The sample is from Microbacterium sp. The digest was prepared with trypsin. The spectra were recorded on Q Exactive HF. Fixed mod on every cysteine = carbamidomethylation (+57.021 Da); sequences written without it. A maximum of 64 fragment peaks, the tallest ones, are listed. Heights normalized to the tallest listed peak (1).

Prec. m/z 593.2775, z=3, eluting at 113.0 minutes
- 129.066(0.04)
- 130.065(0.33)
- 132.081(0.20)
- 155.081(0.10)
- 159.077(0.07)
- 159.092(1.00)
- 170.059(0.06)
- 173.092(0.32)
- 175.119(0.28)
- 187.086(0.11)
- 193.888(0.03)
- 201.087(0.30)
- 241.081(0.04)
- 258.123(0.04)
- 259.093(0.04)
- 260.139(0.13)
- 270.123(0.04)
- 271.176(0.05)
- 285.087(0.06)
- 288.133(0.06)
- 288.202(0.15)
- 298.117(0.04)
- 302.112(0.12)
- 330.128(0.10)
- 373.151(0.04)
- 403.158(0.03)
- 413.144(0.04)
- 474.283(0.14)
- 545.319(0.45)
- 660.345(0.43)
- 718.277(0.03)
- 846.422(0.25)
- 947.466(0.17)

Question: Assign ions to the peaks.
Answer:
ion	m/z
immonium W	159.092
y4	545.319
y5	660.345
a2	173.092
b2	201.087
y1	175.119
y6	846.422
y7	947.466
y2	288.202
y3	474.283
internal TW-CO	260.139
internal WD	302.112
b3	330.128
internal TW	288.133
y2-NH3	271.176
internal EE	259.093
internal WDA	373.151
internal EE-H2O	241.081
internal TW-H2O	270.123
internal AW	258.123
internal TWD	403.158

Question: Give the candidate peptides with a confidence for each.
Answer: AEEWDSITWDAWLR - 0.99

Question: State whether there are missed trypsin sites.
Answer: The peptide contains none.

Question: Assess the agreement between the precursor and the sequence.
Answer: Calculation gives m/z 593.2775, hence an error of 0.0 ppm.

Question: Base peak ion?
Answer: m/z 159.092 corresponds to immonium W, i.e. the immonium ion of tryptophan.